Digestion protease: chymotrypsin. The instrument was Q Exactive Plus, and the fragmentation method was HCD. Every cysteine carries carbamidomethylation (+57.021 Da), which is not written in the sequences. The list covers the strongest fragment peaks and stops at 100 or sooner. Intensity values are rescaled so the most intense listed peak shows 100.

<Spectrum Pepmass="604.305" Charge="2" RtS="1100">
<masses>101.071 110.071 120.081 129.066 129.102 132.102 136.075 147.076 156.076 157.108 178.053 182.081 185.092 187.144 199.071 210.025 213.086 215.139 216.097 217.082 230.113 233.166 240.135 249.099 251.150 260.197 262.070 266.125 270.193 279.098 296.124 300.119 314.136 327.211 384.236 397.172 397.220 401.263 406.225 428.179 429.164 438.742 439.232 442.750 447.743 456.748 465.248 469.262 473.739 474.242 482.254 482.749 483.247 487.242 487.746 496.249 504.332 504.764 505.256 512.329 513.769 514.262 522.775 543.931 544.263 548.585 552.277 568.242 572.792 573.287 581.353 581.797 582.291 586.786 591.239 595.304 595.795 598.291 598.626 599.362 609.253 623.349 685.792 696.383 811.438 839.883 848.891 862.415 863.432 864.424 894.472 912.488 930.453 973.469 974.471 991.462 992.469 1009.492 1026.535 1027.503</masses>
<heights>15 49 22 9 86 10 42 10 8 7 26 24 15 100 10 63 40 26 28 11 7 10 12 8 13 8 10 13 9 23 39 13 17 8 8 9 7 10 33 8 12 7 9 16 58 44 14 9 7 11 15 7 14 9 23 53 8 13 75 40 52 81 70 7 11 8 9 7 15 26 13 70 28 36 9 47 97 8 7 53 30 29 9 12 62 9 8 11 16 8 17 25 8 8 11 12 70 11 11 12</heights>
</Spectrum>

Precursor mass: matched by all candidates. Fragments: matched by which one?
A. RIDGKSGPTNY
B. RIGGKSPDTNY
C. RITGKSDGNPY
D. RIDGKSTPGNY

B

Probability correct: 99%
Matched peaks: 136.075 Imm-Y | 182.081 y1 | 270.193 b2 | 279.098 y2-NH3 | 296.124 y2 | 300.119 int. SPD | 314.136 int. PDT | 327.211 b3 | 384.236 b4 | 397.172 y3 | 397.220 b8-H2O 2+ | 406.225 b8 2+ | 428.179 int. PDTN | 447.743 b9-H2O 2+ | 456.748 b9 2+ | 504.764 b10-H2O 2+ | 505.256 b10-NH3 2+ | 512.329 b5 | 513.769 b10 2+ | 581.353 b6-H2O | 591.239 y5-H2O | 595.304 parent-H2O 2+ | 595.795 parent-NH3 2+ | 599.362 b6 | 609.253 y5 | 811.438 b8 | 894.472 b9-H2O | 912.488 b9 | 1026.535 b10